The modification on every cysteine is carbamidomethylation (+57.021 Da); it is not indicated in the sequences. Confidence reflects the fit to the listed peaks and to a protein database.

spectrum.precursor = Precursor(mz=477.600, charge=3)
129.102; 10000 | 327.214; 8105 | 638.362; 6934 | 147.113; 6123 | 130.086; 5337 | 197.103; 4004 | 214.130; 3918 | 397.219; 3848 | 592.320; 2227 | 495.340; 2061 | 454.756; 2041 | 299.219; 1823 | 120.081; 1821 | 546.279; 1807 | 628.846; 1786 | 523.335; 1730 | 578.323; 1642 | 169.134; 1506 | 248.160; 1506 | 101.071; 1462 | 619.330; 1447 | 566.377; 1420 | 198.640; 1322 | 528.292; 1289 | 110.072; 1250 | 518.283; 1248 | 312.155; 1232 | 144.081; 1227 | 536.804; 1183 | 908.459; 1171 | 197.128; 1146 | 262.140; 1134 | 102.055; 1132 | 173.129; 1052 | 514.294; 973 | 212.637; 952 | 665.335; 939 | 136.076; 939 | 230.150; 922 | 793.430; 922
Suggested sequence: GRIPVN(+0.98)NRFQTK
Estimated probability: 0.99
Competing matches: none
Modified residues: deamidation on N6
Molecular formula: C62H103N21O18
Theoretical neutral mass: 1429.7790 Da
Cleavages seen: 9 of 11
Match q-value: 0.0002
Protein: Dihydrolipoyl dehydrogenase, mitochondrial (Dld, O08749)
Residues: 335-346
Measured neutral mass: 1429.778 Da
Stretches of unproven order: G1-R2, N7-R8
Fragment annotation: 129.102: y1-H2O, 327.214: b3, 638.362: b6, 147.113: y1, 130.086: y1-NH3, 197.103: b2-NH3, 214.130: b2, 397.219: y6^2, 592.320: b10^2, 495.340: a5, 454.756: b8^2, 299.219: a3, 120.081: F immonium, 546.279: int(NRFQ), 523.335: b5, 169.134: int(PV-CO), 248.160: y2, 101.071: Q immonium, 528.292: b9^2, 312.155: int(PVN(+0.98)), 908.459: y7, 197.128: int(PV), 212.637: b4^2, 230.150: y2-H2O, 793.430: y6

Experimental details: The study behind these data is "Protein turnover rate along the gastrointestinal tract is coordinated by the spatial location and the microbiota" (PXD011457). This sample is of Mus musculus origin. Experimental condition: fraction: SAX fraction pH 11. Protease for the digest: trypsin. Ion dissociation was performed by HCD.